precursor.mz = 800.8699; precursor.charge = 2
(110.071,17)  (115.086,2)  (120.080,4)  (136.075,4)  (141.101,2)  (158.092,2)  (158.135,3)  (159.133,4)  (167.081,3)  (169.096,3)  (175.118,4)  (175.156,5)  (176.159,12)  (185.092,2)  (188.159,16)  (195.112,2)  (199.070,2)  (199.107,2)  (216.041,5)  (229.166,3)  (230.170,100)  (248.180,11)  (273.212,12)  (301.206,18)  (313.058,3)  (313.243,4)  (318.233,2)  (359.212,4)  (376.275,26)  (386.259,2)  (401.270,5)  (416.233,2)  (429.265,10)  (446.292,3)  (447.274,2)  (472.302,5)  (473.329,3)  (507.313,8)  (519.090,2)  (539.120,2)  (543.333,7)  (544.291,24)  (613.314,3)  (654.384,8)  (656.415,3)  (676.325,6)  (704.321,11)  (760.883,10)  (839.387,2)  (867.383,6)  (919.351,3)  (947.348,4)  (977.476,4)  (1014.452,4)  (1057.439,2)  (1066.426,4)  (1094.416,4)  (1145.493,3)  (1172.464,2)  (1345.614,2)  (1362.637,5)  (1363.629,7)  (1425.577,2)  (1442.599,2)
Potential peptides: {"(tmt)-AQDC(cam)Y(ph)FMK(tmt)": 0.99}
Backbone bonds with an ion: 7 of 7
Peaks accounted for:
230.170: cleaved tag
376.275: y1+
544.291: b3+
301.206: b1+
273.212: a1+
704.321: b4+
429.265: b2+
654.384: y3+
507.313: y2+
676.325: a4+
216.041: imm(Y(ph))
401.270: a2+
1094.416: b6+
1066.426: a6+
120.080: imm(F)
136.075: imm(Y)
947.348: b5+
919.351: a5+
1172.464: y6+
1057.439: y5+
519.090: int. DC(cam)Y(ph)

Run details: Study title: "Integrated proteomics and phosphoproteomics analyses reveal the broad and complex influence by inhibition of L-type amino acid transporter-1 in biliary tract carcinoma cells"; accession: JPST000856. Origin (species): Homo sapiens. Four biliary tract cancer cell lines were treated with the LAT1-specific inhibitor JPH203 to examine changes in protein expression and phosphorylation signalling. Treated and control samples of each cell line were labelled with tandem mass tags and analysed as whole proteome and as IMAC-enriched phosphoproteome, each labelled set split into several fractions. Experimental condition: strain: KKU-100; material: biliary tract cancer cells; extract: IMAC phosphopeptide enrichment. Proteins were cut into peptides with trypsin. Instrument = Q Exactive.